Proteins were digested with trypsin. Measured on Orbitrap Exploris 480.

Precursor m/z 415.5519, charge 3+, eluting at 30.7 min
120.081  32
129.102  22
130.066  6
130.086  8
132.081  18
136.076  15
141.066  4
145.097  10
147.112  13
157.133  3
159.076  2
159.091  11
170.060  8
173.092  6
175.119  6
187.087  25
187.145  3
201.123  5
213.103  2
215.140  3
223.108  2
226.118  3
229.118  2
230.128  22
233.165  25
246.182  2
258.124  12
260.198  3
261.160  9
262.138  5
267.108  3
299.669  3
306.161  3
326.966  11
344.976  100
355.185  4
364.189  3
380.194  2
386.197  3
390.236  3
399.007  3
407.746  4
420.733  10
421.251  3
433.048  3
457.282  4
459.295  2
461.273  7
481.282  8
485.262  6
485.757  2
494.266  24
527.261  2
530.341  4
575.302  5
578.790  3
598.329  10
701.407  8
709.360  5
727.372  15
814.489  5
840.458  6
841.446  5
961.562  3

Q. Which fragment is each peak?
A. 147.112: y1, 262.138: y2, 390.236: y3, 461.273: y4, 598.329: y5, 299.669: y5^2+, 727.372: y6, 364.189: y6^2+, 840.458: y7, 420.733: y7^2+, 494.266: y8^2+, 258.124: b2, 129.102: y1-H2O, 130.086: y1-NH3, 709.360: y6-H2O, 355.185: y6-H2O^2+, 485.262: y8-H2O^2+, 485.757: y8-NH3^2+, 578.790: y9-NH3^2+, 230.128: a2, 380.194: internal LEH, 527.261: internal FLEH, 120.081: imm(F), 159.091: imm(W)

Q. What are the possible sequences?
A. AWFLEHAKDK [0.99]

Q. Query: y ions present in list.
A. y1, y2, y3, y4, y5, y6, y7 and y8.

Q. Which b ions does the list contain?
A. b2.